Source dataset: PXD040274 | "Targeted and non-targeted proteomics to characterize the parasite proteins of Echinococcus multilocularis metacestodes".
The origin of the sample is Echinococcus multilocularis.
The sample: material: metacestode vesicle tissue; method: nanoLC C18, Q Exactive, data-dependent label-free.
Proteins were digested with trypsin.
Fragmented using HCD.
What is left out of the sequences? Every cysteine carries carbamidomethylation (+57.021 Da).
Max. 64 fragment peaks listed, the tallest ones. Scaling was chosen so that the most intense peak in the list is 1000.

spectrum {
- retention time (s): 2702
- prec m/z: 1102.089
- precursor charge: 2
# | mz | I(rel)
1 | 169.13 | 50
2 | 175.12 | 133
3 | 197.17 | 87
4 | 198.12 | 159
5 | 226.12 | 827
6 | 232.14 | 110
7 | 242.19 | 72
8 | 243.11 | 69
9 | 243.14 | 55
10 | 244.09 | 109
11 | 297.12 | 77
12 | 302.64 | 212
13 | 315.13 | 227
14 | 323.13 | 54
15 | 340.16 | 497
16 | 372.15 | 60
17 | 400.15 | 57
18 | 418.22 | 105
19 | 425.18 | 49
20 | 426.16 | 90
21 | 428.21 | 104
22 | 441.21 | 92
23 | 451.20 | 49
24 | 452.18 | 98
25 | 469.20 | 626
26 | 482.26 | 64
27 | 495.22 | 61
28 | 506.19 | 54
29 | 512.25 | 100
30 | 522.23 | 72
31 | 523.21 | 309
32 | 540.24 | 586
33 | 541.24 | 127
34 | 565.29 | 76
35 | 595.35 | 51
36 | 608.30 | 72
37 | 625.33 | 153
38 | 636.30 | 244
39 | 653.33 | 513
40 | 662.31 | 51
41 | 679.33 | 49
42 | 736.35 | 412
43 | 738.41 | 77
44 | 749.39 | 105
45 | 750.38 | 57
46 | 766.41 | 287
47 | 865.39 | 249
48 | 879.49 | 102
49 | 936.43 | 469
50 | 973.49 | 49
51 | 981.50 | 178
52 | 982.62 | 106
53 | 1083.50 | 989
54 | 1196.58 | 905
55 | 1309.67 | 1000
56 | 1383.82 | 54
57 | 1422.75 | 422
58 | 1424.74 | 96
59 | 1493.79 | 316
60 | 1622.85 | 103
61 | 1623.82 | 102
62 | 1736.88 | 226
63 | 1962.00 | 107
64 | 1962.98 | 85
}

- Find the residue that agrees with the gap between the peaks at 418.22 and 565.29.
  Difference 147.07, in line with phenylalanine (F) (residue mass 147.07).

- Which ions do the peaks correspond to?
  175.12 y1 +R | 232.14 y2 +G | 418.22 y3 +W | 565.29 y4 +F | 679.33 y5 +N | 736.35 y6 +G | 865.39 y7 +E | 936.43 y8 +A | 1083.50 y9 +F | 1196.58 y10 +I | 1309.67 y11 +I | 1422.75 y12 +I | 1493.79 y13 +A | 1736.88 y15 +NE | 981.50 y17^2 +PQ | 242.19 b2 +KI | 662.31 y5-17 | 198.12 int. PQ-28 | 226.12 int. PQ | 243.11 int. QN | 244.09 int. NE | 297.12 int. NEA-18 | 315.13 int. NEA | 340.16 int. PQN | 372.15 int. QNE | 428.21 int. NEAI | 469.20 int. PQNE | 540.24 int. PQNEA | 653.33 int. PQNEAI

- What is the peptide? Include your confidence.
  1) KIPQNEAIIIFAEGNFWGR: 0.99